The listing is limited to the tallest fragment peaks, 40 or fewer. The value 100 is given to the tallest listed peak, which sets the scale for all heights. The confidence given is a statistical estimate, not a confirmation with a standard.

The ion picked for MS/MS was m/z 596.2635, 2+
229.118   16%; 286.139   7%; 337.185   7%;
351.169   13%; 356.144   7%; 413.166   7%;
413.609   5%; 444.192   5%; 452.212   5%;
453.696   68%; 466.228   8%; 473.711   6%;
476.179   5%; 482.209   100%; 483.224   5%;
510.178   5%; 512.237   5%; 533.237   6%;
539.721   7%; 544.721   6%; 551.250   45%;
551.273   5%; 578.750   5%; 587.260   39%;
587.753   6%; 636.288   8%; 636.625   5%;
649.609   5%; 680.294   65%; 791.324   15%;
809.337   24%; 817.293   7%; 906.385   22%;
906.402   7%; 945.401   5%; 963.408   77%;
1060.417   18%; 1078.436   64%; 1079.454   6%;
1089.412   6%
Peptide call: LDGPEEAECTK
Chance of being right: 0.99
PTMs: none | Mass error: -0.1 ppm | Matched intensity: 85% | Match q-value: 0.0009 | Precursor neutral mass: 1190.512 Da
Assignments: 351.169 = y3; 551.250 = y5; 680.294 = y6; 809.337 = y7; 906.385 = y8; 453.696 = y8^2; 963.408 = y9; 482.209 = y9^2; 1078.436 = y10; 539.721 = y10^2; 229.118 = b2; 286.139 = b3; 512.237 = b5; 533.237 = y5-H2O; 791.324 = y7-H2O; 945.401 = y9-H2O; 1060.417 = y10-H2O; 587.260 = precursor-H2O^2; 587.753 = precursor-NH3^2; 356.144 = int. PEE; 413.166 = int. GPEE

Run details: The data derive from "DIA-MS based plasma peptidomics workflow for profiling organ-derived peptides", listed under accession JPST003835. Species: Mus musculus. The sample: material: plasma; extract: endogenous peptide extract. Protease: none. Spectrometer: timsTOF HT.